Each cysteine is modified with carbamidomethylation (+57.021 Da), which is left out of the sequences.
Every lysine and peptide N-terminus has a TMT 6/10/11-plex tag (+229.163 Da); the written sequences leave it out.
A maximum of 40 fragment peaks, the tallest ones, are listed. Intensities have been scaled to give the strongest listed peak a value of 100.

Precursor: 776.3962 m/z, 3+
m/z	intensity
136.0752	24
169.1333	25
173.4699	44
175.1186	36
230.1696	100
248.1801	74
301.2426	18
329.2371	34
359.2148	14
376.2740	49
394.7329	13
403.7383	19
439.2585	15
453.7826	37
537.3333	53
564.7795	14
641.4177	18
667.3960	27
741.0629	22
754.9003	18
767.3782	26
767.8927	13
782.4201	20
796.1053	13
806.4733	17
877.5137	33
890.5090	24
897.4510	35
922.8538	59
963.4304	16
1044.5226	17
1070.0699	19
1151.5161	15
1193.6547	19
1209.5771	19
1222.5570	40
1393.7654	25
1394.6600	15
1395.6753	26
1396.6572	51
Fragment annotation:
136.0752  Y immonium
230.1696  cleaved tag
359.2148  b5-18^2
376.2740  y1
394.7329  b6-18^2
403.7383  b6^2
439.2585  b7^2
537.3333  b3
667.3960  y3
782.4201  y4
806.4733  b6
877.5137  b7
897.4510  y5
1044.5226  y6
Leading candidate: HGIPTAAYENFN[Deamidated]DYQK
Certainty: high, 98%
PTMs: deamidation on N12
Theoretical neutral mass: 2326.1636 Da
Share of listed intensity explained: 38%
Backbone bonds with an ion: 8 of 15
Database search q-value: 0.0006

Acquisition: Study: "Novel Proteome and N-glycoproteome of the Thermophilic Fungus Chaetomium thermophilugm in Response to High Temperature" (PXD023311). This sample is of Thermochaetoides thermophila origin. The sample: strain: CGMCC 3.17990; material: mycelium; medium: CCM medium; time: 3 days growth; temperature: 30, 50 and 55 °C mixed in one TMT set; fraction: 11. For digestion, trypsin was used. Mass spectrometer Q Exactive Plus, fragmentation HCD.